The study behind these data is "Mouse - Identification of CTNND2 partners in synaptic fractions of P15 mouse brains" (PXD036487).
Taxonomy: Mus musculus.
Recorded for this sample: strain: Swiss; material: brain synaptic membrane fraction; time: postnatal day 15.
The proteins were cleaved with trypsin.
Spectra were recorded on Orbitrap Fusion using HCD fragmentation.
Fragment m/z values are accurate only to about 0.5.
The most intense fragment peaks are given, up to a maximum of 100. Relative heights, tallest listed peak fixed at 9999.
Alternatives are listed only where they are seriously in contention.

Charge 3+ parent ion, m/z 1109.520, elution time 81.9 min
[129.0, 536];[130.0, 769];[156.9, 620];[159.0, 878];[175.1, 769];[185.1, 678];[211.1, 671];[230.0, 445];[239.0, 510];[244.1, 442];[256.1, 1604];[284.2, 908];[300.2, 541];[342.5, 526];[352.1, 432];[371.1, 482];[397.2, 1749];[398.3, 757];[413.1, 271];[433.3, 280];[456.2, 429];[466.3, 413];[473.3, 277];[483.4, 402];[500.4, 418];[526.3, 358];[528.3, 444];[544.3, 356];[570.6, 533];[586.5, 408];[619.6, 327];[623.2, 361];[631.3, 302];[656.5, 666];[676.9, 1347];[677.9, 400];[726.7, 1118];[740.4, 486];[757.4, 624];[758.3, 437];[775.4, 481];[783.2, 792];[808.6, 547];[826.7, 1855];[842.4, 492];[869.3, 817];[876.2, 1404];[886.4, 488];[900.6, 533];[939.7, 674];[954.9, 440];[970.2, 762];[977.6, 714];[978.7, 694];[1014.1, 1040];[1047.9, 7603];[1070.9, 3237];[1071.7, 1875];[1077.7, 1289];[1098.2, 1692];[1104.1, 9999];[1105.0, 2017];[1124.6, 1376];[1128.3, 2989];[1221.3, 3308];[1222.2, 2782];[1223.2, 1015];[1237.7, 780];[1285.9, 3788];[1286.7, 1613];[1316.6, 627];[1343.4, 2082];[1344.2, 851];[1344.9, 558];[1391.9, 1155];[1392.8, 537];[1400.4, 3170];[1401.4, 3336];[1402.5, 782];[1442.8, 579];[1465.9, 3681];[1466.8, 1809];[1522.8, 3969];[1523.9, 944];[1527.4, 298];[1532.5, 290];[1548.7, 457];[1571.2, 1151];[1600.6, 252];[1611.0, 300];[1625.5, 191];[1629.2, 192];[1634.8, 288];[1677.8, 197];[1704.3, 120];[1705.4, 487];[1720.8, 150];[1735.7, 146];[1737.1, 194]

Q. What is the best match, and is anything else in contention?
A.
* WPLMNDEGEDNSSTVSIVGRPVAVSCSYTGR (confidence 0.99)

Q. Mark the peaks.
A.
immonium W	159.0
y1	175.1
a2	256.1
b2	284.2
b3	397.2
b4	528.3
y13^2	676.9
y14^2	726.7
b6	757.4
y15^2	783.2
y16^2	826.7
b7-NH3	869.3
y17^2	876.2
b7	886.4
y19^2	970.2
y30^3	1047.9
y21^2	1070.9
y22^2	1128.3
y24^2	1221.3
y25^2	1285.9
y26^2	1343.4
y27^2	1400.4
y28^2	1465.9
y30^2	1571.2

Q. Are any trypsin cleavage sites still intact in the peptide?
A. Zero missed sites.

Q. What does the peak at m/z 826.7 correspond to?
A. Ion y16^2 is the peak at m/z 826.7: the last 16 residues (SIVGRPVAVSCSYTGR), charge 2+.

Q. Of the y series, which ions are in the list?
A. y1, y13, y14, y15, y16, y17, y19, y21, y22, y24, y25, y26, y27, y28 and y30.